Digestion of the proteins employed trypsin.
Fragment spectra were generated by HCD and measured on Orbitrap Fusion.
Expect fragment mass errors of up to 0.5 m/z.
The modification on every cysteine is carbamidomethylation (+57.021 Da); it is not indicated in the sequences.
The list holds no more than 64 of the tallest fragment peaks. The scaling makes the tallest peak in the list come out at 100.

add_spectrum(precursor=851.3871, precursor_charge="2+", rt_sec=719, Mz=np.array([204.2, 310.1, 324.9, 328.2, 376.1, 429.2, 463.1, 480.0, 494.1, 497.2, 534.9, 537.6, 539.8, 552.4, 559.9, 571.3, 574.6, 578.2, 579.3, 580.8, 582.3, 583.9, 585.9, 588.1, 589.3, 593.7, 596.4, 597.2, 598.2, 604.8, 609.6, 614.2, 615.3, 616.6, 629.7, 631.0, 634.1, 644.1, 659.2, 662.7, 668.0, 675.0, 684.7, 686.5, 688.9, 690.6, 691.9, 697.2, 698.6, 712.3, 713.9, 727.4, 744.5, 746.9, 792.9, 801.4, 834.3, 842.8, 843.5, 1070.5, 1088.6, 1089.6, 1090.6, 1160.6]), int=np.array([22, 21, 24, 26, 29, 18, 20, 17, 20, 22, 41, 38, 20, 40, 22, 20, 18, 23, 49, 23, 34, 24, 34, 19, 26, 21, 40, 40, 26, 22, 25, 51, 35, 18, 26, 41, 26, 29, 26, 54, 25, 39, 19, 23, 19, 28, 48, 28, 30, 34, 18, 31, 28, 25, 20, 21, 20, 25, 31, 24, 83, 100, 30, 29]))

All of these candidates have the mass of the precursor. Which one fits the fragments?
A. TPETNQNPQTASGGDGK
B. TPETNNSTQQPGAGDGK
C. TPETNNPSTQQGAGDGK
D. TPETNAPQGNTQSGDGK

Result: D, TPETNAPQGNTQSGDGK.

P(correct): 99%
Annotation: 1088.6 y11+, 614.2 b6+, 376.1 y4+, 328.2 b3+, 1070.5 y11-H2O+, 204.2 y2+, 310.1 b3-H2O+, 463.1 y5+, 429.2 b4+